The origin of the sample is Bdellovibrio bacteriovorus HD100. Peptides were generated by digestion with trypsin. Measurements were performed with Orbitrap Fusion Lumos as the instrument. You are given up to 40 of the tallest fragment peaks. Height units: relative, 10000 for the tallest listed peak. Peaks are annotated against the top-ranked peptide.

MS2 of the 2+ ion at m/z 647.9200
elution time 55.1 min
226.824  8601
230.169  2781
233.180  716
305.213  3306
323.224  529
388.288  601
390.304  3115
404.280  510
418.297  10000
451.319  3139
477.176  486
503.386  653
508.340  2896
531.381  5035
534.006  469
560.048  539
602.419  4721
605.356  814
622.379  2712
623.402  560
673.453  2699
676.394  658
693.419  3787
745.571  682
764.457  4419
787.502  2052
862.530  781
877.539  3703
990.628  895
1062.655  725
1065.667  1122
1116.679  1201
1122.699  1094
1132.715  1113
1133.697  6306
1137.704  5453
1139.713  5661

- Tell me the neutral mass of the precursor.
  In daltons, 1293.825, from (m/z − 1.00728) × 2.

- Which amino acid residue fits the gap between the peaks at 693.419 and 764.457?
  Here the gap is 71.038, a match for alanine (A) with its residue mass of 71.037.

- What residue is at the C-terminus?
  That is lysine (K).

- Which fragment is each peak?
  y1 451.319
y2 508.340
y3 622.379
y4 693.419
y5 764.457
y6 877.539
b1 418.297
b2 531.381
b3 602.419
b4 673.453
b5 787.502
y3-NH3 605.356
y4-NH3 676.394
a1 390.304
a2 503.386
tag ion 305.213

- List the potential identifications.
  (+304.21)-LIAANGK(+304.21) (99%)

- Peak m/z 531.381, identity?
  m/z 531.381 is assigned as b2, that is, the first 2 residues (LI), charge 1+.

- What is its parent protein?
  FecR protein domain-containing protein (Bd3031, Q6MIW4), residues 603 to 609.

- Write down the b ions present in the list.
  b1, b2, b3, b4 and b5.